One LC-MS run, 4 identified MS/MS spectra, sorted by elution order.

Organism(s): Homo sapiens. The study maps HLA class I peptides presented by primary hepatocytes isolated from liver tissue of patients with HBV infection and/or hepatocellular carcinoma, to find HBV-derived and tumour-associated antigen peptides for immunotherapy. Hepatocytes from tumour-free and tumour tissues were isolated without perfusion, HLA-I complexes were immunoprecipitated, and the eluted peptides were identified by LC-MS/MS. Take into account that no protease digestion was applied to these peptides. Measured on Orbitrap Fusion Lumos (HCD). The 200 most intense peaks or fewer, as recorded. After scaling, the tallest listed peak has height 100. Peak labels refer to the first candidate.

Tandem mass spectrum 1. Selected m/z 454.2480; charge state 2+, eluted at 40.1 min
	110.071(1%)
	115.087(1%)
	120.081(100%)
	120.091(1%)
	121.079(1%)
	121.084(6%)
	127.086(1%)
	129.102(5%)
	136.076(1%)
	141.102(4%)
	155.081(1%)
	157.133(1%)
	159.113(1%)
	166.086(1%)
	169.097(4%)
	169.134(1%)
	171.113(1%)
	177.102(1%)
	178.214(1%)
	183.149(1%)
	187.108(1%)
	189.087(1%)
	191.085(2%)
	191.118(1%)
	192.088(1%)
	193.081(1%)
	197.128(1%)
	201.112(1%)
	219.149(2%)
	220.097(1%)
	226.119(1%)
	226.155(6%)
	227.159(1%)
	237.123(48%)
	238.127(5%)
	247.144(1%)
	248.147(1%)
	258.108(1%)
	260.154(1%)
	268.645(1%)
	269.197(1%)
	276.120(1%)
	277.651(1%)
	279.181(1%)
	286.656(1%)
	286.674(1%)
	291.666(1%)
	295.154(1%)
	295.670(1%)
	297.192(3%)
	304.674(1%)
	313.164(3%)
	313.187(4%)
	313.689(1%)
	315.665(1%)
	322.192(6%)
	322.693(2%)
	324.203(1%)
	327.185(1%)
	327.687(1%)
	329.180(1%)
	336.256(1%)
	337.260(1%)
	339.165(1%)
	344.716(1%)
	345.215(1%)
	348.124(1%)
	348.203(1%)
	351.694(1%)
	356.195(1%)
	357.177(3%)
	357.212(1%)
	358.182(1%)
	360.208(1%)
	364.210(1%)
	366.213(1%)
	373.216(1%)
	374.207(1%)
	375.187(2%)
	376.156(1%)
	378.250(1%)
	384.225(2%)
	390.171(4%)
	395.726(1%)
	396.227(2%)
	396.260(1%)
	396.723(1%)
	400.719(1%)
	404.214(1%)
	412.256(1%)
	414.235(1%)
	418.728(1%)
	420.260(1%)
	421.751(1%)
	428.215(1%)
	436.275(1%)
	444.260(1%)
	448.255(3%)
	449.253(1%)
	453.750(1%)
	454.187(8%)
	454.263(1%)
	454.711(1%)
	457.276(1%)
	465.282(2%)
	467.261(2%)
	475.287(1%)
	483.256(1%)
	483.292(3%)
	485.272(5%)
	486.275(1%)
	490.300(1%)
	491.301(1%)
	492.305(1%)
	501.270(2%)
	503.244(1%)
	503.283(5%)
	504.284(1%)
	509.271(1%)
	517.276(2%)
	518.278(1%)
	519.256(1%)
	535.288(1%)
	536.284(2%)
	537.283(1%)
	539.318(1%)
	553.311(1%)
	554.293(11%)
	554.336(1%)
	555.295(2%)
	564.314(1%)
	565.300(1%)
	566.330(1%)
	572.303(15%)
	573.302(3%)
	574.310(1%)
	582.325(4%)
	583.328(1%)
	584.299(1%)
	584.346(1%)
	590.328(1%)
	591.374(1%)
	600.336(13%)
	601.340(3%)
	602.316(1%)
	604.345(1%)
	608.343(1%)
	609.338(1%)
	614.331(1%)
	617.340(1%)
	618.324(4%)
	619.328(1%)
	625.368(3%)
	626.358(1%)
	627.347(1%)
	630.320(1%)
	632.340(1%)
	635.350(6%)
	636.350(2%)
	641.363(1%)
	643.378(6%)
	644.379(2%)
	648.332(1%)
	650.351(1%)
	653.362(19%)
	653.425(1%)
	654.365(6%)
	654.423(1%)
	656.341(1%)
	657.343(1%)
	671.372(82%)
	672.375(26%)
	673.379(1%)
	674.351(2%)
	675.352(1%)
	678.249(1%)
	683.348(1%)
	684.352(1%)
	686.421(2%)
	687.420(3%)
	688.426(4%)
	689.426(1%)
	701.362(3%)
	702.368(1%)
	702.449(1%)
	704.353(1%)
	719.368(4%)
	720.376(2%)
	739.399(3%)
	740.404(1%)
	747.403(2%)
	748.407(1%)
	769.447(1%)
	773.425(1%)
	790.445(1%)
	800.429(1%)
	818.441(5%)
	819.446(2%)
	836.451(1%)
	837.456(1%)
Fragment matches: 237.123 = y2, 739.399 = y7, 836.451 = y8, 418.728 = y8++, 169.097 = b2, 297.192 = b3, 384.225 = b4, 485.272 = b5, 572.303 = b6, 286.656 = b6++, 671.372 = b7, 818.441 = b8, 279.181 = b3-H2O, 366.213 = b4-H2O, 467.261 = b5-H2O, 554.293 = b6-H2O, 277.651 = b6-H2O++, 653.362 = b7-H2O, 327.185 = b7-H2O++, 800.429 = b8-H2O, 400.719 = b8-H2O++, 141.102 = a2, 269.197 = a3, 457.276 = a5, 643.378 = a7, 790.445 = a8, 159.113 = int SV-CO, 187.108 = int SV, 189.087 = int ST, 219.149 = int VF-CO, 226.155 = int PK, 247.144 = int VF, 258.108 = int STS-H2O, 276.120 = int STS, 313.187 = int PKS, 375.187 = int STSV, 404.214 = int KSTS, 414.235 = int PKST, 501.270 = int PKSTS, 600.336 = int PKSTSV, 120.081 = imm. F, 121.084 = imm. F isotope, 227.159 = int PK isotope, 238.127 = y2 isotope, 327.687 = b7-H2O++ isotope, 486.275 = b5 isotope, 555.295 = b6-H2O isotope, 573.302 = b6 isotope, 574.310 = b6 2nd isotope, 601.340 = int PKSTSV isotope, 644.379 = a7 isotope, 654.365 = b7-H2O isotope, 672.375 = b7 isotope, 673.379 = b7 2nd isotope, 740.404 = y7 isotope, 819.446 = b8 isotope, 837.456 = y8 isotope
Match: APKSTSVFA
ID confidence: 0.99
Not ruled out: nothing close
PTMs: none
From protein: Sushi domain-containing protein 6 (SUSD6, Q92537)

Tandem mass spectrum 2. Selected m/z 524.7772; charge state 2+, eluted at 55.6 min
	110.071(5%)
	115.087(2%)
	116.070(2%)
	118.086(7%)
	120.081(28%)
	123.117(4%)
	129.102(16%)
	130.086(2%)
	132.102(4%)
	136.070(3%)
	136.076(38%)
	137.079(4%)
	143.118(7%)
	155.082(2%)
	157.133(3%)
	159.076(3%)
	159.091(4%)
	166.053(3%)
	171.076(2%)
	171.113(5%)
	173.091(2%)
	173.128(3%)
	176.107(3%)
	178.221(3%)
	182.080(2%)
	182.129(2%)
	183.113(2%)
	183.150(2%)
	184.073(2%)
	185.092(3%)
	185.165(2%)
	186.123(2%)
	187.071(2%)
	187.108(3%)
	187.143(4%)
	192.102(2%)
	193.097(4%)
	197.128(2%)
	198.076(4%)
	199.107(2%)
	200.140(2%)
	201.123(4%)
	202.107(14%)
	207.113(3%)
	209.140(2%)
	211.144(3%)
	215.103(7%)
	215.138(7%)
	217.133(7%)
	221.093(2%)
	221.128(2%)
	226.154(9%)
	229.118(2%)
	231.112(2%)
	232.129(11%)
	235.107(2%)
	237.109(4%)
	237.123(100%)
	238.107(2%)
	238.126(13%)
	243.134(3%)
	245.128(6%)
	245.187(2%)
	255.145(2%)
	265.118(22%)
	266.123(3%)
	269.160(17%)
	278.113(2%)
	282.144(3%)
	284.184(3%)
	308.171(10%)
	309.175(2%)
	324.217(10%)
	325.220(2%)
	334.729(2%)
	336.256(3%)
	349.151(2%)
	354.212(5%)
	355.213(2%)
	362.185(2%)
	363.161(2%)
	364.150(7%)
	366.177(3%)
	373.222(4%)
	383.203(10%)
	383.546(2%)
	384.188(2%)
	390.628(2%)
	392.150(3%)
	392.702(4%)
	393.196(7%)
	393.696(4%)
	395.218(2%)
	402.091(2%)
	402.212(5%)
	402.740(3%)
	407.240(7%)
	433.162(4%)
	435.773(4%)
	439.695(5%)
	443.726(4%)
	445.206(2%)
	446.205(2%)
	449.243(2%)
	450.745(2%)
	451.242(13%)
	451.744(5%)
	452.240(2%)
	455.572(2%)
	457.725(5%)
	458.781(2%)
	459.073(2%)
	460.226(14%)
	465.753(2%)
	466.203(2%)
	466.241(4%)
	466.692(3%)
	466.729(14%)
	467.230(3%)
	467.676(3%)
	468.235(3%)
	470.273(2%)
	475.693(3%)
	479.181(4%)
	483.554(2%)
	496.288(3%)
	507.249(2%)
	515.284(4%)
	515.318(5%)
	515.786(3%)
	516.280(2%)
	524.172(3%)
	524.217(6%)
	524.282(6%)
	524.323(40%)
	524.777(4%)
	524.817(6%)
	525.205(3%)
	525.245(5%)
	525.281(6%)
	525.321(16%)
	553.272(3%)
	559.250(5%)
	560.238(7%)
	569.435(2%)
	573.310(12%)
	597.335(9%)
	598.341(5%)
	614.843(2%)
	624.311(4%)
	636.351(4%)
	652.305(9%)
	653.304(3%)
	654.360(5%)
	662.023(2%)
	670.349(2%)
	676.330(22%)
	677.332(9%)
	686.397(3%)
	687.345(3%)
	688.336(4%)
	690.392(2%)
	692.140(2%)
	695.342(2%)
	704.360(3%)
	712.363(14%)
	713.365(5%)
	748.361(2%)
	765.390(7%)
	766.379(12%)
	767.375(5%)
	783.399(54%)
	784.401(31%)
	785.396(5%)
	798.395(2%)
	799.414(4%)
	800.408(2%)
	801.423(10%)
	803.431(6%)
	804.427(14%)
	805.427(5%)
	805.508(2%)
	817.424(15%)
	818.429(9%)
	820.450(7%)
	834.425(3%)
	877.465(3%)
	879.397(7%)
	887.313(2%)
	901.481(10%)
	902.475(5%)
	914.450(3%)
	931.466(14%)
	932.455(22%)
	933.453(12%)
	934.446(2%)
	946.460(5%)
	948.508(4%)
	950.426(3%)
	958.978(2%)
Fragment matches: 118.086 = y1, 232.129 = y2, 676.330 = y6, 804.427 = y7, 901.481 = y8, 451.242 = y8++, 245.128 = b2, 373.222 = b3, 470.273 = b4, 654.360 = b6, 817.424 = b7, 931.466 = b8, 466.241 = b8++, 215.103 = y2-NH3, 636.351 = b6-H2O, 799.414 = b7-H2O, 457.725 = b8-NH3++, 217.133 = a2, 524.777 = precursor++, 282.144 = int PPS, 445.206 = int PPSY, 559.250 = int PPSYN, 120.081 = imm. F, 136.076 = imm. Y, 137.079 = imm. Y isotope, 451.744 = y8++ isotope, 677.332 = y6 isotope, 805.427 = y7 isotope, 818.429 = b7 isotope
Match: FPKPPSYNV
ID confidence: 0.99
Not ruled out: nothing close
PTMs: none
From protein: NEDD4 family-interacting protein 1 (NDFIP1, Q9BT67)
Further peaks fit a co-eluting peptide: TYADTLNHL (2+, m/z 524.26): 132.102 = y1, 265.118 = b2, 269.160 = y2, 383.203 = y3, 496.288 = y4, 597.335 = y5, 712.363 = y6, 783.399 = y7, 946.460 = y8

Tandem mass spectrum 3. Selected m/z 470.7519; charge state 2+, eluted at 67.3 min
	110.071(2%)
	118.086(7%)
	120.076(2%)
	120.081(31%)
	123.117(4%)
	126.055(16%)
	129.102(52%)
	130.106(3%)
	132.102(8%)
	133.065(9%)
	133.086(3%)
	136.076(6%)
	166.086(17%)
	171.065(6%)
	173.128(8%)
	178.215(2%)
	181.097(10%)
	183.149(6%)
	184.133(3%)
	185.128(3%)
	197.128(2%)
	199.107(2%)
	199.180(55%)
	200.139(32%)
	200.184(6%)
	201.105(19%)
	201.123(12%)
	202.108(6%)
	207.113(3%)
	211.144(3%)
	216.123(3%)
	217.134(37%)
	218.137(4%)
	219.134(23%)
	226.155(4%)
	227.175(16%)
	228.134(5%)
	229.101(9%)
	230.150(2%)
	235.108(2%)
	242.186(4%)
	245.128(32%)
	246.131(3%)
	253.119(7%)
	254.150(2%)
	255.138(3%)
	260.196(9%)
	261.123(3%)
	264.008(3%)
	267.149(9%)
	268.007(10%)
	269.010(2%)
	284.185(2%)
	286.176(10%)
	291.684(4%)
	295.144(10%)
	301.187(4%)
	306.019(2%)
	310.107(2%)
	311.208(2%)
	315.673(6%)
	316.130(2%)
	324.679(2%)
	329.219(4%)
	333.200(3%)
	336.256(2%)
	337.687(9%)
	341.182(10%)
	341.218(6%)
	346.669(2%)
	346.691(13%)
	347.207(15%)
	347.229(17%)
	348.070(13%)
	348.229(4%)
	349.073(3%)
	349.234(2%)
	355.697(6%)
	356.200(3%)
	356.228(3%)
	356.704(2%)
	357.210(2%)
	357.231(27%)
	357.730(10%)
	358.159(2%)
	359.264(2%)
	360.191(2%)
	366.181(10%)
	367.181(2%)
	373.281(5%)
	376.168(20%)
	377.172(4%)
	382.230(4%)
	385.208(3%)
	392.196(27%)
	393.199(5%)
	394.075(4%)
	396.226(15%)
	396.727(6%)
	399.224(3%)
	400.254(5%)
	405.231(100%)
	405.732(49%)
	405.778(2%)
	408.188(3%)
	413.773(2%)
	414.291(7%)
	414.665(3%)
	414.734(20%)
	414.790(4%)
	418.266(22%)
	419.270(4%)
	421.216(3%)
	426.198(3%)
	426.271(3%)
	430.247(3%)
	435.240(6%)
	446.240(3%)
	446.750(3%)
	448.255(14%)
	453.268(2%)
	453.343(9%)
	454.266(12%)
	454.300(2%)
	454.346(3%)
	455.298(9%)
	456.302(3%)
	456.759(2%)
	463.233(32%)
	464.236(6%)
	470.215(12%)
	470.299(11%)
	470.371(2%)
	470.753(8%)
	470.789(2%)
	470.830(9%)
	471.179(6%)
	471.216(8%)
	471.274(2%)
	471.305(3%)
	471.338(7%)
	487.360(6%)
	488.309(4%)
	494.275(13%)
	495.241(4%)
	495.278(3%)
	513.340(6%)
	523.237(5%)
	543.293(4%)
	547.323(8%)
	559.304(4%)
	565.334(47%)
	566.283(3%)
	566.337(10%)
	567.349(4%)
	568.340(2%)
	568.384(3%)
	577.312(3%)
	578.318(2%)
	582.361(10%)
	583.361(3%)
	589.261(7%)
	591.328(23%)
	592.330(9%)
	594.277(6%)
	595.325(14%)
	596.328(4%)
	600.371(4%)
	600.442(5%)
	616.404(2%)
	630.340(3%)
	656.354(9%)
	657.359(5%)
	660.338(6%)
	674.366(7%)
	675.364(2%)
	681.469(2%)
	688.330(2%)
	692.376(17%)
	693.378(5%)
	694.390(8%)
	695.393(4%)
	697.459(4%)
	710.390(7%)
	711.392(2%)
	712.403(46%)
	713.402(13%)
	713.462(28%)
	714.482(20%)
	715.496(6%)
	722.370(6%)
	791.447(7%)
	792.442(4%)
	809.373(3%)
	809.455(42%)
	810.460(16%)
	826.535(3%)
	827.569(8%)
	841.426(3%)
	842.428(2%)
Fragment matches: 118.086 = y1, 219.134 = y2, 347.229 = y3, 418.266 = y4, 565.334 = y5, 712.403 = y6, 809.455 = y7, 405.231 = y7++, 229.101 = b2, 376.168 = b3, 523.237 = b4, 594.277 = b5, 722.370 = b6, 201.123 = y2-H2O, 329.219 = y3-H2O, 400.254 = y4-H2O, 547.323 = y5-H2O, 694.390 = y6-H2O, 791.447 = y7-H2O, 396.226 = y7-H2O++, 358.159 = b3-H2O, 201.105 = a2, 495.241 = a4, 566.283 = a5, 470.753 = precursor++, 301.187 = int AKT, 347.207 = int FAK, 366.181 = int FFA, 392.196 = int PFF, 448.255 = int FAKT, 463.233 = int PFFA, 494.275 = int FFAK, 591.328 = int PFFAK, 692.376 = int PFFAKT, 120.081 = imm. F, 202.108 = a2 isotope, 348.229 = y3 isotope, 367.181 = int FFA isotope, 377.172 = b3 isotope, 393.199 = int PFF isotope, 396.727 = y7-H2O++ isotope, 405.732 = y7++ isotope, 419.270 = y4 isotope, 464.236 = int PFFA isotope, 495.278 = int FFAK isotope, 566.337 = y5 isotope, 592.330 = int PFFAK isotope, 693.378 = int PFFAKT isotope, 695.393 = y6-H2O isotope, 713.402 = y6 isotope, 810.460 = y7 isotope
Match: MPFFAKTV
ID confidence: 0.99
Not ruled out: nothing close
PTMs: none
From protein: RNA polymerase-associated protein RTF1 homolog (RTF1, Q92541)

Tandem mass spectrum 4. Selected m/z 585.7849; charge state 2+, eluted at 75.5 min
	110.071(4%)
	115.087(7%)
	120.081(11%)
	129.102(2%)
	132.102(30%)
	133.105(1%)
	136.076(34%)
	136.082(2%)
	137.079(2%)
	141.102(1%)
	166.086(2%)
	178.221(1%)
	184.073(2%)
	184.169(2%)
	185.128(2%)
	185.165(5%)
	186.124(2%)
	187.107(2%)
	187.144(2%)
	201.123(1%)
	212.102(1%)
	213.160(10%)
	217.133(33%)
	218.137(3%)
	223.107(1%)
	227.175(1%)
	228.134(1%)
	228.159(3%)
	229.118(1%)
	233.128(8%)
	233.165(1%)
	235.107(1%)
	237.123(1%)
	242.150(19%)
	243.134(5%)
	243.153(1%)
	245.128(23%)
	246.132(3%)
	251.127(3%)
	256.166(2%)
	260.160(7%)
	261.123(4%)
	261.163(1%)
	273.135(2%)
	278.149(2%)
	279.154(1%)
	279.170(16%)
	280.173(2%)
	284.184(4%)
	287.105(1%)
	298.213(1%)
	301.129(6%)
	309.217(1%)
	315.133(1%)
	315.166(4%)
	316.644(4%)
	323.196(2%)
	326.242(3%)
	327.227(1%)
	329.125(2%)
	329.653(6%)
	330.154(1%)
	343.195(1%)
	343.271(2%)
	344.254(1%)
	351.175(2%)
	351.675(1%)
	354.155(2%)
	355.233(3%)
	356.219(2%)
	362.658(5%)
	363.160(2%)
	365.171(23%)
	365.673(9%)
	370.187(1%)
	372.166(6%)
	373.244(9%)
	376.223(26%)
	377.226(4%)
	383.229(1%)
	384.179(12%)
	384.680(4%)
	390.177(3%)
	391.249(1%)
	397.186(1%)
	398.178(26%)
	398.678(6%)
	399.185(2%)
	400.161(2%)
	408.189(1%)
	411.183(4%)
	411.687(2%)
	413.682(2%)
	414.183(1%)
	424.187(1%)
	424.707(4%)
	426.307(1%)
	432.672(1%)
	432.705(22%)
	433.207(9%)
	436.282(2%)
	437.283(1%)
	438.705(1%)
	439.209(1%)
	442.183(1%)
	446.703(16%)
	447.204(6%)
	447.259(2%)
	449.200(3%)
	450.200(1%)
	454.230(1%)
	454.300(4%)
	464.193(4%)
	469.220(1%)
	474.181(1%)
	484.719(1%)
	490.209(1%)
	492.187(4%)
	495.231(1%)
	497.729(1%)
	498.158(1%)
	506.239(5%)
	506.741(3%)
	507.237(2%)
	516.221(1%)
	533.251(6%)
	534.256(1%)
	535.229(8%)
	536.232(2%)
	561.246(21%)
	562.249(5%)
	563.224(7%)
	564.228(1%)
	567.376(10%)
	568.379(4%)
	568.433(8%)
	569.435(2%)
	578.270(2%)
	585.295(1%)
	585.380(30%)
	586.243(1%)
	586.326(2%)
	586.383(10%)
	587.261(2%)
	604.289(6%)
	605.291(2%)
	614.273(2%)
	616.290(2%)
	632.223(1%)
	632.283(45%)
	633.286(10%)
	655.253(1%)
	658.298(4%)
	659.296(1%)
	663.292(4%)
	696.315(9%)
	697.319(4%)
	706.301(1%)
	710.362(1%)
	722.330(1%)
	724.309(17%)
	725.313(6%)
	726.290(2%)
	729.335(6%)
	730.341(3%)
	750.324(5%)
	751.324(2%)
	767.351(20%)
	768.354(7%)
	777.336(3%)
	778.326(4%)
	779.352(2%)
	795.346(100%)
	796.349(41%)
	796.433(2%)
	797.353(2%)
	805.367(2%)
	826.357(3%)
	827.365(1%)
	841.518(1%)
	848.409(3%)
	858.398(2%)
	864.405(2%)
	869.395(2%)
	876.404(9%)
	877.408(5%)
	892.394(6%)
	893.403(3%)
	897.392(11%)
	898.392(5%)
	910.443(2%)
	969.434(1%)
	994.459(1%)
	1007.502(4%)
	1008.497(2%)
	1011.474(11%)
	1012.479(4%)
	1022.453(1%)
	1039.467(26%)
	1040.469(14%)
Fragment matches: 132.102 = y1, 279.170 = y2, 376.223 = y3, 447.259 = y4, 910.443 = y7, 1007.502 = y8, 261.123 = b2, 424.187 = b3, 561.246 = b4, 724.309 = b5, 362.658 = b5++, 795.346 = b6, 398.178 = b6++, 892.394 = b7, 446.703 = b7++, 1039.467 = b8, 706.301 = b5-H2O, 777.336 = b6-H2O, 233.128 = a2, 533.251 = a4, 696.315 = a5, 767.351 = a6, 864.405 = a7, 1011.474 = a8, 217.133 = int PF-CO, 235.107 = int YA, 245.128 = int PF, 273.135 = int YH-CO, 301.129 = int YH, 372.166 = int HYA, 464.193 = int YHY, 469.220 = int HYAP, 535.229 = int YHYA, 632.283 = int PYHYA, 729.335 = int PYHYAP, 110.071 = imm. H, 120.081 = imm. F, 136.076 = imm. Y, 133.105 = y1 isotope, 137.079 = imm. Y isotope, 218.137 = int PF-CO isotope, 246.132 = int PF isotope, 280.173 = y2 isotope, 363.160 = b5++ isotope, 377.226 = y3 isotope, 398.678 = b6++ isotope, 447.204 = b7++ isotope, 534.256 = a4 isotope, 536.232 = int YHYA isotope, 562.249 = b4 isotope, 633.286 = int PYHYA isotope, 697.319 = a5 isotope, 725.313 = b5 isotope, 730.341 = int PYHYAP isotope, 768.354 = a6 isotope, 796.349 = b6 isotope, 797.353 = b6 2nd isotope, 893.403 = b7 isotope, 1008.497 = y8 isotope, 1012.479 = a8 isotope, 1040.469 = b8 isotope
Match: YPYHYAPFL
ID confidence: 0.99
Not ruled out: nothing close
PTMs: none
From protein: 5'-3' exoribonuclease 1 (XRN1, Q8IZH2)